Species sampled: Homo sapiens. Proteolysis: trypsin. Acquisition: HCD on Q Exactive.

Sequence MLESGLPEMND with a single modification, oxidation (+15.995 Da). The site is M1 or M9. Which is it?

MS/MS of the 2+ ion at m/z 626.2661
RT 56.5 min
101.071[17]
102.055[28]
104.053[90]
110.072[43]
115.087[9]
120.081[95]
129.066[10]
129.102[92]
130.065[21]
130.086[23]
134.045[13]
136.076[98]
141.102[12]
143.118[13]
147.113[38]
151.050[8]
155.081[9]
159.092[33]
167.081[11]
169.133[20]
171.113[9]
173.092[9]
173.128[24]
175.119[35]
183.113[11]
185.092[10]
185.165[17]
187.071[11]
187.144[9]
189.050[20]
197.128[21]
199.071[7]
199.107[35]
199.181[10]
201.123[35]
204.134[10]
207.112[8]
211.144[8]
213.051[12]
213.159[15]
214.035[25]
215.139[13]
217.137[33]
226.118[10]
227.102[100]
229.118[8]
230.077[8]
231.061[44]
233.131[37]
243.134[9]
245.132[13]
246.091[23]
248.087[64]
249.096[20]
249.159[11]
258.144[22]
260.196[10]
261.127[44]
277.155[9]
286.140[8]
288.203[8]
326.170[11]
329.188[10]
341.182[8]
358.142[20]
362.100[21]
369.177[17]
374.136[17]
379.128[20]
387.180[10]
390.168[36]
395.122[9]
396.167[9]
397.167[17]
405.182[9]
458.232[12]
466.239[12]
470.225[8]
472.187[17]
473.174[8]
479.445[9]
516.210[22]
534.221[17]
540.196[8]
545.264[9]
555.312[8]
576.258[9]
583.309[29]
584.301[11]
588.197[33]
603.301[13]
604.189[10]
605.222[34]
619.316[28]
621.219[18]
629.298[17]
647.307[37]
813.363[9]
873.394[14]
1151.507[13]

The peptide is M(ox)LESGLPEMND, with the modification on M1. The fragment evidence, b2 at 261.127, b3 at 390.168 and b6 at 647.307, agrees with M1 but not with M9.

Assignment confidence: almost certain
Explained peaks:
- 134.045: y1
- 248.087: y2
- 379.128: y3
- 605.222: y5
- 261.127: b2
- 390.168: b3
- 534.221: b5
- 647.307: b6
- 873.394: b8
- 230.077: y2-H2O
- 231.061: y2-NH3
- 362.100: y3-NH3
- 588.197: y5-NH3
- 197.128: b2-CH4SO
- 326.170: b3-CH4SO
- 470.225: b5-CH4SO
- 516.210: b5-H2O
- 583.309: b6-CH4SO
- 629.298: b6-H2O
- 233.131: a2
- 619.316: a6
- 258.144: int SGL
- 358.142: int PEM
- 472.187: int PEMN
- 102.055: imm(E)
- 104.053: imm(M)